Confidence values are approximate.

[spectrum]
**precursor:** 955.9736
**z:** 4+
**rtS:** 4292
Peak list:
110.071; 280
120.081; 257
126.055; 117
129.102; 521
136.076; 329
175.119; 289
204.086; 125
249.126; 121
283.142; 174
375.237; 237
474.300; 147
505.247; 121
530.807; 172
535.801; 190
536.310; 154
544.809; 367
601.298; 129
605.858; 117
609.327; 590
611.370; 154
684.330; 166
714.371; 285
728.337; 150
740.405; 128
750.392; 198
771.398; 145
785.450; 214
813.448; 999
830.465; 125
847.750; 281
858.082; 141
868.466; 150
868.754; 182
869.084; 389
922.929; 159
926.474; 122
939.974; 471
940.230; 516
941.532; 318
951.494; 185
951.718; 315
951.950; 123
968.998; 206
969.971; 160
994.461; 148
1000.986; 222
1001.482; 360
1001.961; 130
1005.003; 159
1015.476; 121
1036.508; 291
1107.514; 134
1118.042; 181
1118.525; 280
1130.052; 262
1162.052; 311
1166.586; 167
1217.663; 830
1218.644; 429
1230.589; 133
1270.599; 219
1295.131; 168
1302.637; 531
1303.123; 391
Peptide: LSRDELVKFEPGQSYAGVVQYSHSQM[Oxidation]QEHVSLR
How sure: 99%
Modified residues: oxidation on M26
Calculated mass: 3819.8639 Da
Mass error: +0.4 ppm
Cleavages seen: 19 of 32
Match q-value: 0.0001
From protein: Collagen alpha-1(VI) chain (COL6A1, P12109)
Residues: 645-677
Measured neutral mass: 3819.865 Da
Residues whose order the peaks leave open: L1-E5, P11-Q13, G17-V18, V19-S22, S24-M26, S31-L32
Assigned peaks: 110.071 = Imm-H, 120.081 = Imm-F, 136.076 = Imm-Y, 175.119 = y1, 283.142 = internal PGQ, 375.237 = y3, 474.300 = y4, 535.801 = b9-H2O^2, 544.809 = b9^2, 601.298 = b5, 609.327 = b10^2, 611.370 = y5, 684.330 = y11^2, 714.371 = b6, 740.405 = y6, 750.392 = b13^2, 785.450 = a7, 813.448 = b7, 868.466 = y7, 868.754 = y23^3, 869.084 = y23^3 iso1, 922.929 = y15^2, 939.974 = p-CH4SO^4, 940.230 = p-CH4SO^4 iso1, 941.532 = b8, 951.718 = p-NH3^4, 1000.986 = y17^2, 1001.482 = y17^2 iso1, 1036.508 = y18^2, 1118.042 = y19^2, 1166.586 = y10-CH4SO, 1217.663 = b10, 1230.589 = y10, 1302.637 = y23^2

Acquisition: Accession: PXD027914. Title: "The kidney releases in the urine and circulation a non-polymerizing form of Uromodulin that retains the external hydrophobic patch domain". The biological source of the sample is Homo sapiens. Recorded for this sample: material: urine; method: Orbitrap Exploris 480, FAIMS 3 compensation voltages, 180 min gradient. Digestion enzyme: trypsin. MS/MS fragmentation: HCD.